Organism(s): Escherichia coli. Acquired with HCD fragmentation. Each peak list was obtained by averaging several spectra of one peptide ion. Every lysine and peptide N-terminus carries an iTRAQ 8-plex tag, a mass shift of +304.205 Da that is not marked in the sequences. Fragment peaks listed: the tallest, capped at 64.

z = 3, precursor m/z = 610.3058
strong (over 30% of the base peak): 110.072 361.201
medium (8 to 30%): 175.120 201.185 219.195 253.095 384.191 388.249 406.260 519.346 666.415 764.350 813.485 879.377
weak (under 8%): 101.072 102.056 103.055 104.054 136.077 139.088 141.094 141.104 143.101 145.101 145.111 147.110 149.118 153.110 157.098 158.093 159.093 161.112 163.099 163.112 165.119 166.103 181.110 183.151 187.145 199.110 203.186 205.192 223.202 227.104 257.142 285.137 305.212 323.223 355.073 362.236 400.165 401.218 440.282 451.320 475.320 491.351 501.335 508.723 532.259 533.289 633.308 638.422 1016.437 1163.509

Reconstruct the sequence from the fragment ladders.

The precursor ion at m/z 610.3058 carries charge 3+, so its neutral mass is 1827.896 Da.

Reading from the C-terminal end, the y series starts at water plus a proton (19.018):
y1 175.120: +156.102 = R
y3 401.218: +226.098 = maybe E + P; order not shown
y4 532.259: +131.041 = M
y5 633.308: +101.049 = T
y6 764.350: +131.042 = M
y7 879.377: +115.027 = D
y8 1016.437: +137.060 = H
y9 1163.509: +147.072 = F
Difference between MH+ and the last y ion: 665.39 = an unresolved gap

Take a proton (1.007) as the start and read the b series from the N-terminus:
b1 406.260: +405.253 = T with the terminal +304.21
b2 519.346: +113.086 = L/I
b3 666.415: +147.069 = F
b4 813.485: +147.070 = F

Together the steps give TLFFHDMTM[gap 226.098]R, with each open stretch written as its mass. L = Leu or Ile.

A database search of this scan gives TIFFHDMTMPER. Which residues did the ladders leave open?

PE weighs 226.095, for the gap of 226.098.
Peptide mass: 1827.895 Da (calculated).

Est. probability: 99%
Annotation: 102.056 imm(E), 104.054 imm(M), 110.072 imm(H), 158.093 y_1-NH3, 175.120 y_1, 199.110 int. PE-CO, 227.104 int. PE, 253.095 int. HD, 257.142 int. FH-CO, 285.137 int. FH, 305.212 cleaved tag, 384.191 y_3-NH3, 400.165 int. FHD, 401.218 y_3, 406.260 b_1, 491.351 a_2, 501.335 b_2-H2O, 508.723 y_8^2, 519.346 b_2, 532.259 y_4, 533.289 b_6^2, 633.308 y_5, 638.422 a_3, 666.415 b_3, 764.350 y_6, 813.485 b_4, 879.377 y_7, 1016.437 y_8, 1163.509 y_9